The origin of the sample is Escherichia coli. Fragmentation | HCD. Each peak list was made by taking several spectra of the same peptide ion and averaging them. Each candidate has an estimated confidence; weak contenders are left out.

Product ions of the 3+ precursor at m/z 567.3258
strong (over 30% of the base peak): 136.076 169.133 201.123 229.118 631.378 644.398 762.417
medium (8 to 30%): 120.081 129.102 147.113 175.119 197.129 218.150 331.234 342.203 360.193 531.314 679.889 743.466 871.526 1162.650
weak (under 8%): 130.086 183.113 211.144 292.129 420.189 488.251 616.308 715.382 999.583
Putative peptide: DILPVYQQVLAELAK
Est. probability: 99%
Alternative assignments: none in contention
Modifications: none; Calculated monoisotopic mass: 1698.9556 Da; Share of listed intensity explained: 78%; Protein: 5-methyltetrahydropteroyltriglutamate--homocysteine methyltransferase (metE, P25665); Residues: 186-200; Residues the ladder does not order: D1-I2, P4-V5, A11-E12
Matched peaks:
201.123 a2
229.118 b2
136.076 Y immonium
644.398 y6
169.133 int. PV-28
197.129 int. PV
531.314 y5
743.466 y7
1162.650 y10
218.150 y2
129.102 y1-18
871.526 y8
147.113 y1
360.193 int. PVY
342.203 b3
331.234 y3
679.889 y12^2
616.308 int. PVYQQ
488.251 int. PVYQ
292.129 int. YQ
211.144 int. LP
999.583 y9
130.086 y1-17
715.382 int. PVYQQV
420.189 int. YQQ